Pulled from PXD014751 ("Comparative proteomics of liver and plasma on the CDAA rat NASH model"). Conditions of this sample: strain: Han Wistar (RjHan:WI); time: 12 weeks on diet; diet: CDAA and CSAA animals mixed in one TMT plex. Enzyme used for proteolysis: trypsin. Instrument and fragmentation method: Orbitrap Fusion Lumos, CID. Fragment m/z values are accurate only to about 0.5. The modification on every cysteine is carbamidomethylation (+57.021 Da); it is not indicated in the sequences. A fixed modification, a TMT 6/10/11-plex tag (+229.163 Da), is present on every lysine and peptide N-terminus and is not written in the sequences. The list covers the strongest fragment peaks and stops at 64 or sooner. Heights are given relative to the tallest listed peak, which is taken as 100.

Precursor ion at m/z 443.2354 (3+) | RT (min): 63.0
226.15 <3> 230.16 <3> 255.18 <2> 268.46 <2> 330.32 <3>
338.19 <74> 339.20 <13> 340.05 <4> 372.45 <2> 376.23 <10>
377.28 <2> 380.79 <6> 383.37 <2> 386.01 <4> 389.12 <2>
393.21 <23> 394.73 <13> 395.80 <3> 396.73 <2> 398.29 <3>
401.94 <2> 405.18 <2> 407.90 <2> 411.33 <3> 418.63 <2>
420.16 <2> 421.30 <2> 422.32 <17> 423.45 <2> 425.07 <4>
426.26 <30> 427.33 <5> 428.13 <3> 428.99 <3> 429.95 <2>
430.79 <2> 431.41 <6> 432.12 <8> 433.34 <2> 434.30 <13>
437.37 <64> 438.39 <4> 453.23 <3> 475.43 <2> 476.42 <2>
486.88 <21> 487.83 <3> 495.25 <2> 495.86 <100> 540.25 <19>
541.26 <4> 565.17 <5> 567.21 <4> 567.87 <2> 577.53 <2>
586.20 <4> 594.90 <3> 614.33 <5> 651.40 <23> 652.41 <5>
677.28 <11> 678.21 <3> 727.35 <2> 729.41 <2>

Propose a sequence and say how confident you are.
PVPQHSDYR
Confidence: secure, 99%

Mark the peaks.
338.19  y2
394.73  b5++
398.29  a2
426.26  b2
427.33  b2 13C
437.37  precursor-H2O+++
453.23  y3
486.88  b7-H2O++
495.86  b7++
540.25  y4
541.26  y4 13C
651.40  b4
652.41  b4 13C
677.28  y5
678.21  y5 13C

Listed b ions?
b2, b4, b5 and b7.

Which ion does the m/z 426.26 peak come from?
m/z 426.26, ion b2, the first 2 residues (PV), charge 1+.

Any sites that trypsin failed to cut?
No missed sites.